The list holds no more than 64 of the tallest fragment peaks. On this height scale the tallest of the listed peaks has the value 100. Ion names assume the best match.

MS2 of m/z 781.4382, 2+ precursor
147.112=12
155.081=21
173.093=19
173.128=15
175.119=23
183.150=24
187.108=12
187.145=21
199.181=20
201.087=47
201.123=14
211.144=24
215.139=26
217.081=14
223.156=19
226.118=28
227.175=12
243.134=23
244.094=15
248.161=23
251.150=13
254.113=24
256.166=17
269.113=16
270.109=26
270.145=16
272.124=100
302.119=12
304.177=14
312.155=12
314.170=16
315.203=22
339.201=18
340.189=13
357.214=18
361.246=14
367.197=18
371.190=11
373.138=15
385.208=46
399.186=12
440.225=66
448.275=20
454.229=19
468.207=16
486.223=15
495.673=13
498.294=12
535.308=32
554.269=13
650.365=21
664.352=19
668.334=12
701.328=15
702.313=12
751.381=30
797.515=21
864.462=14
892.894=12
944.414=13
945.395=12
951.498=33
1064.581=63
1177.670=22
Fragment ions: 147.112 y(1) +K, 248.161 y(2) +T, 361.246 y(3) +I, 448.275 y(4) +S, 535.308 y(5) +S, 664.352 y(6) +E, 751.381 y(7) +S, 864.462 y(8) +L, 951.498 y(9) +S, 1064.581 y(10) +L, 1177.670 y(11) +I, 201.087 b(2) +EA, 272.124 b(3) +A, 385.208 b(4) +L, 498.294 b(5) +I, 254.113 b(3)-H2O, 367.197 b(4)-H2O, 173.093 a(2), 357.214 a(4), 256.166 internal AAL
Proposed peptide: EAALILSLSESSITK (0.99)
PTMs: none | Chemical formula: C68H120N16O25 | Theoretical neutral mass: 1560.8611 Da | Intensity explained: 43% | Cleavages seen: 13 of 14 | Measured neutral mass: 1560.862 Da | Order taken from the database: E1-A2

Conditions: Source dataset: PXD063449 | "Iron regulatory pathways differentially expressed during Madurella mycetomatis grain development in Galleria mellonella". Organism of origin: Madurella mycetomatis. Experimental condition: strain: MM55; material: mycelia; treatment: iron limitation; time: 7 days; medium: iron-deplete yeast nitrogen base with glucose and glutamine, pH 6.5; extract: SDS lysate, FASP tryptic digest. Protease used: trypsin. The mass spectrometer used was Q Exactive, with HCD as the fragmentation method.